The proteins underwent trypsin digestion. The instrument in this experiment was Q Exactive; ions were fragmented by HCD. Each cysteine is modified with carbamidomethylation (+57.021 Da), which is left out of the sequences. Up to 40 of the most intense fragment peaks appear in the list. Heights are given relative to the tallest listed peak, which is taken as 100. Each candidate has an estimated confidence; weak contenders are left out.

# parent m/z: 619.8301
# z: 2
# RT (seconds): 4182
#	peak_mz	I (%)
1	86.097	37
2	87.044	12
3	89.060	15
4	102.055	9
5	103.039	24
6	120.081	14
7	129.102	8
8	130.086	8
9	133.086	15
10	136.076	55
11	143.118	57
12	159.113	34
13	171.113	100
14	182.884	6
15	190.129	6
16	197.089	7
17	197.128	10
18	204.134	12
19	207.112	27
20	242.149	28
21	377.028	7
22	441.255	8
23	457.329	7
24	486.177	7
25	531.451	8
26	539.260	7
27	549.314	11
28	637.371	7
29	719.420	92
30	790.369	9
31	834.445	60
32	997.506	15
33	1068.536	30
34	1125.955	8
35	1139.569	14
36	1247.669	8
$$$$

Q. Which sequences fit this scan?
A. VAAYDGLNRLF
Estimated probability: 99%

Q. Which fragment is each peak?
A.
- imm L/I, 86.097
- imm F, 120.081
- imm Y, 136.076
- a2, 143.118
- b2, 171.113
- b3, 242.149
- GLNR internal, 441.255
- y4, 549.314
- y6, 719.420
- y7, 834.445
- y8, 997.506
- y9, 1068.536
- y10, 1139.569